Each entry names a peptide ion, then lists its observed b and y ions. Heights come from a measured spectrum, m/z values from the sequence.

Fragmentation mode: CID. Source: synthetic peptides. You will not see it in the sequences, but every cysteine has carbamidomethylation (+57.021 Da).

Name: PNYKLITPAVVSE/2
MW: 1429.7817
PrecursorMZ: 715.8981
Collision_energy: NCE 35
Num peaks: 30
212.103 2 b2
235.092 12 y2
334.161 15 y3
375.166 7 b3
415.742 1 b7(2+)
433.229 4 y4
464.269 2 b8(2+)
499.787 8 b9(2+)
503.261 11 b4
504.266 5 y5
528.819 3 y10(2+)
549.321 58 b10(2+)
598.856 67 b11(2+)
601.319 82 y6
610.350 3 y11(2+)
616.345 13 b5
642.372 74 b12(2+)
667.372 3 y12(2+)
702.367 64 y7
729.429 100 b6
815.451 6 y8
830.477 99 b7
927.530 3 b8
928.535 9 y9
998.567 16 b9
1056.630 5 y10
1097.635 83 b10
1196.704 34 b11
1219.693 6 y11
1283.736 2 b12

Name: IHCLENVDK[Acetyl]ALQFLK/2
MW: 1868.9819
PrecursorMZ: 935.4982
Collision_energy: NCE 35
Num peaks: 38
407.265 39 y3
411.181 22 b3
433.713 1 b7(2+)
445.279 4 y7(2+)
491.227 1 b8(2+)
502.792 5 y8(2+)
524.265 15 b4
535.324 25 y4
576.279 3 b9(2+)
609.348 2 y10(2+)
611.798 9 b10(2+)
648.408 26 y5
653.308 31 b5
668.340 5 b11(2+)
719.445 37 y6
730.411 2 y12(2+)
732.369 13 b12(2+)
767.350 18 b6
805.903 31 b13(2+)
810.427 14 y13(2+)
862.445 24 b14(2+)
866.419 64 b7
878.956 72 y14(2+)
889.551 63 y7
981.446 32 b8
1004.578 74 y8
1103.646 25 y9
1151.551 40 b9
1217.689 70 y10
1222.589 51 b10
1335.673 59 b11
1346.731 45 y11
1459.816 35 y12
1463.731 43 b12
1610.800 26 b13
1619.846 100 y13
1723.884 11 b14
1756.905 1 y14

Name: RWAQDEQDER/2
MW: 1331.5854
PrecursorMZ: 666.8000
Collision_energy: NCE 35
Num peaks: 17
304.162 60 y2
329.159 2 b5(2+)
414.225 2 b3
495.710 1 y8(2+)
542.283 4 b4
547.247 7 y4
579.744 2 b9(2+)
588.749 9 y9(2+)
657.310 89 b5
676.290 24 y5
786.353 7 b6
791.317 2 y6
914.411 5 b7
990.412 5 y8
1029.438 100 b8
1158.481 15 b9
1176.492 9 y9

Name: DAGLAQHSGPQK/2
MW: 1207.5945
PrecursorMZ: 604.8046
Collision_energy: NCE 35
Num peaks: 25
187.071 8 b2
244.093 32 b3
327.172 1 y6(2+)
357.177 14 b4
372.224 11 y3
391.201 2 y7(2+)
426.720 14 y8(2+)
428.214 13 b5
429.246 30 y4
483.262 19 y9(2+)
511.773 80 y10(2+)
516.278 44 y5
531.752 1 b11(2+)
547.291 97 y11(2+)
556.273 7 b6
653.337 50 y6
693.331 26 b7
780.363 22 b8
781.395 44 y7
837.385 14 b9
852.432 100 y8
934.438 2 b10
965.516 4 y9
1022.538 7 y10
1062.496 25 b11

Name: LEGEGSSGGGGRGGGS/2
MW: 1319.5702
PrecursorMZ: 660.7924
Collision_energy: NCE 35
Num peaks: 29
243.134 17 b2
277.114 2 y4
300.155 7 b3
331.154 2 y9(2+)
418.186 2 y11(2+)
429.198 13 b4
433.215 4 y5
446.697 6 y12(2+)
486.219 3 b5
490.237 12 y6
511.218 3 y13(2+)
522.739 4 b12(2+)
539.729 100 y14(2+)
547.258 19 y7
551.250 4 b13(2+)
573.251 5 b6
579.760 8 b14(2+)
604.280 42 y8
608.271 14 b15(2+)
717.305 3 b8
748.333 59 y10
774.326 2 b9
831.348 2 b10
835.365 26 y11
892.387 69 y12
1021.429 8 y13
1044.470 8 b12
1078.451 51 y14
1207.493 1 y15

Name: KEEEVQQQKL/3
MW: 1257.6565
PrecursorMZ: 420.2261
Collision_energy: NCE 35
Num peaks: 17
129.576 1 b2(2+)
132.102 5 y1
258.145 7 b2
260.197 9 y2
308.153 12 b5(2+)
322.690 26 y5(2+)
372.224 43 y6(2+)
387.187 8 b3
388.255 19 y3
436.745 17 y7(2+)
500.241 12 b8(2+)
516.230 66 b4
564.288 100 b9(2+)
565.788 7 y9(2+)
615.298 37 b5
644.373 11 y5
743.441 5 y6

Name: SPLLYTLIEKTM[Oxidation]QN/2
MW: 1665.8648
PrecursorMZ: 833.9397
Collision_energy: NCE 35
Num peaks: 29
261.119 4 y2
298.176 6 b3
408.155 10 y3
411.260 13 b4
509.202 14 y4
547.282 2 y9(2+)
574.324 26 b5
628.813 3 y10(2+)
630.366 4 b11(2+)
637.297 71 y5
675.371 18 b6
685.355 4 y11(2+)
703.884 13 b12(2+)
741.897 5 y12(2+)
766.340 88 y6
767.913 81 b13(2+)
788.455 48 b7
790.424 8 y13(2+)
879.424 100 y7
901.539 47 b8
992.508 30 y8
1030.582 52 b9
1093.556 47 y9
1158.677 21 b10
1256.619 30 y10
1259.725 20 b11
1369.703 5 y11
1406.760 30 b12
1534.819 2 b13